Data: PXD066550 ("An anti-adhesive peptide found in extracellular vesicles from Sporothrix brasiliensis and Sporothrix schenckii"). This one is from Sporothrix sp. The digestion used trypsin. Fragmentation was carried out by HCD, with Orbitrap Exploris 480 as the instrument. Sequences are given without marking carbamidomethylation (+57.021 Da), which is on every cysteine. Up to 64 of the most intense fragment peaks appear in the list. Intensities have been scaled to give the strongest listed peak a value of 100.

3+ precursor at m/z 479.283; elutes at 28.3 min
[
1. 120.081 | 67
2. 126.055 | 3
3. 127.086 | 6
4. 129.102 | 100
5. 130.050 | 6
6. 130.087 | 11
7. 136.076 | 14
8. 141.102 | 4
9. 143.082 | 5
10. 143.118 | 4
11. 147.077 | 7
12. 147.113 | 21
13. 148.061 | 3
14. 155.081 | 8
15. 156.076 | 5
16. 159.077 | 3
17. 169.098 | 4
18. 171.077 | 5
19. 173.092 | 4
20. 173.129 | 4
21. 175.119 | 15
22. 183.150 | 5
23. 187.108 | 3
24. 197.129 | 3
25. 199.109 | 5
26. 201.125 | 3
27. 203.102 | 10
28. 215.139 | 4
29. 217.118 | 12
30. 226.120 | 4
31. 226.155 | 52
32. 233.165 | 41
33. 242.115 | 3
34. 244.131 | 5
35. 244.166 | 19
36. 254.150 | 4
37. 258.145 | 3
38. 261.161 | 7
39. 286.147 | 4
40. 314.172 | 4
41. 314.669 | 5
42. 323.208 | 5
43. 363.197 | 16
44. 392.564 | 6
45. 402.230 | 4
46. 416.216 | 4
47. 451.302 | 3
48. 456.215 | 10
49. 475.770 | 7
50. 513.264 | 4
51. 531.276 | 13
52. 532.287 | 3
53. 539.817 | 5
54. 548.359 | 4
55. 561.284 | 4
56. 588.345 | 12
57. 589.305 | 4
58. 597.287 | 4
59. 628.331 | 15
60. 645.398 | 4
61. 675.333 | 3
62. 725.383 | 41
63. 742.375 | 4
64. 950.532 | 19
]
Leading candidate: FIPKPKPPPGTEK
Certainty: 99%
PTMs: none
Molecular formula: C69H110N16O17
Monoisotopic mass: 1434.8235 Da
Bonds covered: 7 of 12
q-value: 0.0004
Order not shown by the fragments: F1-I2, P5-K6, P9-E12
Peaks accounted for: 120.08 imm F, 127.09 int PG-CO, 129.10 y1-H2O, 130.09 y1-NH3, 147.11 y1, 155.08 int PG, 159.08 int GT, 226.16 int PK, 233.17 a2, 258.15 y2-H2O, 261.16 b2, 314.67 y6++, 323.21 int PKP, 363.20 y7++, 392.56 y11+++, 416.22 y4-H2O, 451.30 int PKPK, 475.77 y9++, 513.26 y5-H2O, 531.28 y5, 539.82 y10++, 548.36 int PKPKP, 588.35 y11++, 628.33 y6, 725.38 y7, 950.53 y9